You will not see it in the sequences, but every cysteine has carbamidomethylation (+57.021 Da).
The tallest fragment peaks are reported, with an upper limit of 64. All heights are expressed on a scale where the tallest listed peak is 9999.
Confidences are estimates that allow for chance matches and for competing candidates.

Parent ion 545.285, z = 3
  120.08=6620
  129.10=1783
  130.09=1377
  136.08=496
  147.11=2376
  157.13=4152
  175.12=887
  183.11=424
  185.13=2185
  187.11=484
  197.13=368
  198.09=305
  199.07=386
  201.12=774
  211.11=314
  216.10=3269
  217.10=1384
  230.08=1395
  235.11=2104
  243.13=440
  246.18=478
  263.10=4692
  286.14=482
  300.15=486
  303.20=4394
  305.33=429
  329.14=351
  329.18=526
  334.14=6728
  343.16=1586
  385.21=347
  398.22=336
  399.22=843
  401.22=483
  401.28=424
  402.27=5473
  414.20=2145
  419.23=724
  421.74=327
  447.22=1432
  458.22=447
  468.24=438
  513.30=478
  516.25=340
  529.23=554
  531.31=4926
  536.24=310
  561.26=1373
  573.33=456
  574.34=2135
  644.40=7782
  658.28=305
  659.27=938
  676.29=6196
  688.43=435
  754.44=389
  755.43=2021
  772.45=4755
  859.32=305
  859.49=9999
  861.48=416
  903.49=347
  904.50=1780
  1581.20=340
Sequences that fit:
* FDALNDVSQIEVGVK 99%
Molecular formula: C72H116N18O25 | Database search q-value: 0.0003 | Peptide ends: one end was not made by the enzyme
Peaks accounted for: 120.08 = imm(F), 129.10 = y1-18, 130.09 = y1-17, 147.11 = y1, 157.13 = AL-28 internal, 185.13 = AL internal, 187.11 = VS internal, 198.09 = SQ-18 internal, 216.10 = SQ internal, 230.08 = ND internal, 235.11 = a2, 243.13 = IE internal, 246.18 = y2, 263.10 = b2, 286.14 = EVG internal, 300.15 = DAL internal, 303.20 = y3, 329.14 = NDV internal, 329.18 = SQI internal, 334.14 = b3, 343.16 = LND internal, 385.21 = EVGV internal, 399.22 = IEVG internal, 402.27 = y4, 414.20 = DALN internal, 419.23 = a4, 421.74 = y8-17^2, 447.22 = b4, 458.22 = SQIE internal, 513.30 = y5-18, 531.31 = y5, 561.26 = b5, 644.40 = y6, 658.28 = b6-18, 659.27 = b6-17, 676.29 = b6, 754.44 = y7-18, 755.43 = y7-17, 772.45 = y7, 859.49 = y8

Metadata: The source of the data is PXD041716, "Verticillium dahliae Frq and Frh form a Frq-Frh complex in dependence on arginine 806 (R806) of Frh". This sample is of Verticillium dahliae JR2 origin. The sample: strain: JR2; material: mycelium; medium: simulated xylem medium; time: 2 days; extract: GFP pull-down eluate. The proteins were cleaved with trypsin. The instrument used was Q Exactive HF. The software merged each recognised isotope cluster into one peak at charge 1.